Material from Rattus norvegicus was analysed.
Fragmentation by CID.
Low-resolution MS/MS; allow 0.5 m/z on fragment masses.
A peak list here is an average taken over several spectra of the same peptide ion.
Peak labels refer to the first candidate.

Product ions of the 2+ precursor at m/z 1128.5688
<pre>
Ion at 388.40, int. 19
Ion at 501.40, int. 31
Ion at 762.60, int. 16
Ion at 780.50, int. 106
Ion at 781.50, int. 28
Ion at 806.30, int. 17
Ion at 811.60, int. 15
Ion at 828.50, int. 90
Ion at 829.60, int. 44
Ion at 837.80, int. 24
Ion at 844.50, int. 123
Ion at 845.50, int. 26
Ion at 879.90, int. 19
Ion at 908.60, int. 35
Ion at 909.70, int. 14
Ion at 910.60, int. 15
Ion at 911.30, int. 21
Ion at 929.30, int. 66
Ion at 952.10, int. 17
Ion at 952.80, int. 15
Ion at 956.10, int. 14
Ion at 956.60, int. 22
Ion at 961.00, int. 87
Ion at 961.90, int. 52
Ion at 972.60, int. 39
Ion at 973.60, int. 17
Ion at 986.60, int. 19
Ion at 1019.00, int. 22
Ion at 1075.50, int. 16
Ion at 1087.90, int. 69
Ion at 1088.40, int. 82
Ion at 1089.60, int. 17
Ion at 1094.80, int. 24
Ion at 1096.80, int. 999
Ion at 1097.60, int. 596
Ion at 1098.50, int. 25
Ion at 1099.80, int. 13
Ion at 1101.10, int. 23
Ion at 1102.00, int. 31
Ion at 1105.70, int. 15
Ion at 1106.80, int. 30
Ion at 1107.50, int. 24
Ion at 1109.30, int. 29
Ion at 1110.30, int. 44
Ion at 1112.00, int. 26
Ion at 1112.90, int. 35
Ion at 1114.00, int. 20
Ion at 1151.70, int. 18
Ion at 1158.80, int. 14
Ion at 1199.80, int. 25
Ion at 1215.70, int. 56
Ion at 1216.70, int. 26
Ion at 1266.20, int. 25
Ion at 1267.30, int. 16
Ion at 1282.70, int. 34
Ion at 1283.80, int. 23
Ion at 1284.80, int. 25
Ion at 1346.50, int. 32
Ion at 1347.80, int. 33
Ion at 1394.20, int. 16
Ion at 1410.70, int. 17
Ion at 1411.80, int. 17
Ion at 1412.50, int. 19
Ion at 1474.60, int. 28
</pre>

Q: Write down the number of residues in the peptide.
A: 19 residues long.

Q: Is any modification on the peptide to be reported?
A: Yes, record oxidation on M14.

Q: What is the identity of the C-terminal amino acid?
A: The residue is arginine (R).

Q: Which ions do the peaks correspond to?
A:
501.40  y4
844.50  y7
972.60  y8
1215.70  y10
961.00  y16(2+)
1098.50  b10
845.50  y7 iso1
973.60  y8 iso1
1216.70  y10 iso1

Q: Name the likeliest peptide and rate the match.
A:
1. YGDVFSLQMGWKPM[Oxidation]VIVNR, probability 95%

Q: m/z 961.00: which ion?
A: m/z 961.00 is y16(2+): the last 16 residues (VFSLQMGWKPMVIVNR), charge 2+.

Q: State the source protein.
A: Cytochrome P450 2D10 (Cyp2d10, P12939), residues 68 to 86.

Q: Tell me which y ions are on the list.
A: y4, y7, y8, y10 and y16.